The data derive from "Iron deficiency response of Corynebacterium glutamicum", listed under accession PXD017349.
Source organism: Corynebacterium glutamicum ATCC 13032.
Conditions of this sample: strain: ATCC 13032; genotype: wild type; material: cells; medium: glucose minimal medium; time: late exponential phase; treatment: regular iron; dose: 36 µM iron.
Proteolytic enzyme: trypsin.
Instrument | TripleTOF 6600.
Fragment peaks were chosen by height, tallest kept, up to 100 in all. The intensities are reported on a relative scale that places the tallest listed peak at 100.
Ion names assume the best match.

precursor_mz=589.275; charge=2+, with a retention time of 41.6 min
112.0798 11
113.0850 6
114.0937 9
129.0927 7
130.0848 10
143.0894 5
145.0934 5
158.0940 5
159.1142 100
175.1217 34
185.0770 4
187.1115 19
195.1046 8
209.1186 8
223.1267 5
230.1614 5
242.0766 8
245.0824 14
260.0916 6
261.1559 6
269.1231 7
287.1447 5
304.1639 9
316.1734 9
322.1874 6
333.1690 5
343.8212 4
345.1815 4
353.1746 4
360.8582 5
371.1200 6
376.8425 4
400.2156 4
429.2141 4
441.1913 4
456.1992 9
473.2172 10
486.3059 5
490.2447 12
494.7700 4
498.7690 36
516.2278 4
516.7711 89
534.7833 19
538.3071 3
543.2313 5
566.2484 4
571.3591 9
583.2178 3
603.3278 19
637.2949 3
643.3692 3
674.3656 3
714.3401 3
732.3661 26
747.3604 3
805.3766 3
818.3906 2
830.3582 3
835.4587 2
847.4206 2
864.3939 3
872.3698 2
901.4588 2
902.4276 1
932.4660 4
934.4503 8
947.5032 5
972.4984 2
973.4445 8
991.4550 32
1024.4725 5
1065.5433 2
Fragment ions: 175.1217 y1 | 304.1639 y2 | 490.2447 y3 | 603.3278 y4 | 732.3661 y5 | 991.4550 y8 | 187.1115 b2 | 158.0940 y1-NH3 | 473.2172 y3-NH3 | 973.4445 y8-H2O | 159.1142 a2 | 242.0766 internal GSD-H2O | 260.0916 internal GSD | 429.2141 internal EIW
Proposed peptide: SVGSDEIWER - 99%
Molecular formula: C50H76N14O19; Monoisotopic mass: 1176.5411 Da; Intensity explained: 41%; Source protein: Threonine--tRNA ligase (thrS, Q8NPZ0); Position in protein: 473-482; Organism: Corynebacterium glutamicum; Neutral mass: 1176.535 Da